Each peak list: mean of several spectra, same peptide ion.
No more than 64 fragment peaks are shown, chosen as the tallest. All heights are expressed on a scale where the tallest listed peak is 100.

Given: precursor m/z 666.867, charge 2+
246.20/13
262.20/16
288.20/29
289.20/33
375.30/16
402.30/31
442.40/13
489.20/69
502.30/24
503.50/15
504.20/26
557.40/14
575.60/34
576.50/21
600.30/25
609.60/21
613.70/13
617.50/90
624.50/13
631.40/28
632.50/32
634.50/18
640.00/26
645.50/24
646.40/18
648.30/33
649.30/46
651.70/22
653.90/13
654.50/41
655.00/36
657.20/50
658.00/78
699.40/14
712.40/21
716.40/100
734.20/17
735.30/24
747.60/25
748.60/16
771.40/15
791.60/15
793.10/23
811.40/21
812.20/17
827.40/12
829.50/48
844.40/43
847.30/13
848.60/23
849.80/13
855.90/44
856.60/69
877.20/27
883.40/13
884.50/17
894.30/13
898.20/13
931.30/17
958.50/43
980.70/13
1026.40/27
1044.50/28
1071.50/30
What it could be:
  NFLEIVQSLNR	99%
Modifications: none
Elemental formula: C59H97N17O18
Calculated mass: 1331.7197 Da
Share of listed intensity explained: 40%
Source protein: Probable ubiquitin carboxyl-terminal hydrolase 4 (ubp4, O60139)
Protein positions: 301-311
Residues the ladder does not order: N1-F2, N10-R11
Explained peaks:
| m/z | ion |
|---|---|
| 289.20 | y2 |
| 402.30 | y3 |
| 489.20 | y4 |
| 617.50 | y5 |
| 716.40 | y6 |
| 829.50 | y7 |
| 958.50 | y8 |
| 1071.50 | y9 |
| 262.20 | b2 |
| 375.30 | b3 |
| 504.20 | b4 |
| 844.40 | b7 |
| 931.30 | b8 |
| 1044.50 | b9 |
| 827.40 | b7-NH3 |
| 600.30 | b5-NH3 or y5-NH3 |
| 699.40 | b6-NH3 or y6-NH3 |
| 658.00 | precursor-H2O^2+ |

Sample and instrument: Taxonomy: Schizosaccharomyces pombe. Acquired with CID fragmentation. Expect fragment mass errors of up to 0.5 m/z.